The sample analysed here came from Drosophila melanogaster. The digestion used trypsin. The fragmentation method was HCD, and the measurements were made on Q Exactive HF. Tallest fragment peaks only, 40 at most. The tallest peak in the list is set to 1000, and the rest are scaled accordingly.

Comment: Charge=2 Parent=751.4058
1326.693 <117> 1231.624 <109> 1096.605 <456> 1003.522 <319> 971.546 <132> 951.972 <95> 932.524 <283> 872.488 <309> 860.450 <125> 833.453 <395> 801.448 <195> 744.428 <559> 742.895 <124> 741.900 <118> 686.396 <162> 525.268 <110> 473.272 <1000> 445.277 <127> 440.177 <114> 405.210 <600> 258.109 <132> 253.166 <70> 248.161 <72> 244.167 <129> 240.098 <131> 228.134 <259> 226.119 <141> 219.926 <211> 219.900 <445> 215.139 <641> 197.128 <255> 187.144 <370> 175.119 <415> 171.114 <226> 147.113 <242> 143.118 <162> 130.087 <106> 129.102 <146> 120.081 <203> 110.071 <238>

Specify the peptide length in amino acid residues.
The peptide is 14 residues long.

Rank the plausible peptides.
VADGNLVFNVPQTK
Estimated probability: 0.99

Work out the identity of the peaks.
473.27	y4
833.45	y7
932.52	y8
147.11	y1
171.11	b2
120.08	Imm-F
143.12	a2
129.10	y1-H2O
742.90	precursor-NH3++
440.18	b5-NH3
130.09	y1-NH3
248.16	y2

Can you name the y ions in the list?
y1, y2, y4, y7 and y8.

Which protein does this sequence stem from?
Probable Ufm1-specific protease 2 (Ufsp2, Q9VUR0), residues 165 to 178.